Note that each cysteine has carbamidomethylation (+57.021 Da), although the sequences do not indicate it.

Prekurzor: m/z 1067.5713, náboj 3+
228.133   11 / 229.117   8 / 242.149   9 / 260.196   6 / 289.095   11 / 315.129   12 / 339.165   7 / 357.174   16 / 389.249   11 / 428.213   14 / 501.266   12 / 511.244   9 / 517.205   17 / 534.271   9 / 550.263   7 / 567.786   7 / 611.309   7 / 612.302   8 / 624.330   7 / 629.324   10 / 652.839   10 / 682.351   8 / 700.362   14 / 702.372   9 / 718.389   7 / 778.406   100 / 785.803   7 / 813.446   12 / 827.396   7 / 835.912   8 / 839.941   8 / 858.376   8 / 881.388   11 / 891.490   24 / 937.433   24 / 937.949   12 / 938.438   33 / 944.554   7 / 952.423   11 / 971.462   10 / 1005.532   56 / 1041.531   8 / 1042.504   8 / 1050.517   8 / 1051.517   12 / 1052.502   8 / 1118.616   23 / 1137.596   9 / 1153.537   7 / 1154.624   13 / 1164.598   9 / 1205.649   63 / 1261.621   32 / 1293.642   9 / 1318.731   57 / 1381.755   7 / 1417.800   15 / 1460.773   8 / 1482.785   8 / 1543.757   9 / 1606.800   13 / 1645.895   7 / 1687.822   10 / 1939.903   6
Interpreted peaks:
y3 +TLR	389.25
y6 +PYE	778.41
y7 +I	891.49
y8 +N	1005.53
y9 +L	1118.62
y10 +S	1205.65
y11 +I	1318.73
y12 +V	1417.80
b5	501.27
b6 +Q	629.32
b7 +A	700.36
b8 +L	813.45
b10 +NN	1041.53
b6-H2O	611.31
b6-NH3	612.30
b7-H2O	682.35
int LN	228.13
int LD	229.12
int QL	242.15
int CQ	289.10
int QLD	357.17
int CQLD	517.21
Interpretation: TLSQAQALNNLCQLDLVISLNIPYETLR [0.99]
Modifications: only the fixed ones
Chemical formula: C140H234N38O45S
Intensity explained: 53%
Source protein: GTP:AMP phosphotransferase AK3, mitochondrial (AK4, A0A671VDT3)
Residues: 92-119
Protein's organism: Sparus aurata
Another precursor seems to contribute: GEQLVEALELLGSFQDVER, 2+, precursor 1066.55. Ions: b3 315.13, b4 428.21, y8 937.43, y9 1050.52

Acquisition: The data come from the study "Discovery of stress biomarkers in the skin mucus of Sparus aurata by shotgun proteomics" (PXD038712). The sample under study is from Sparus aurata. Conditions of this sample: material: skin mucus; treatment: hypoxia. The peptides come from proteins digested with trypsin. Tandem mass spectra were obtained on Q Exactive.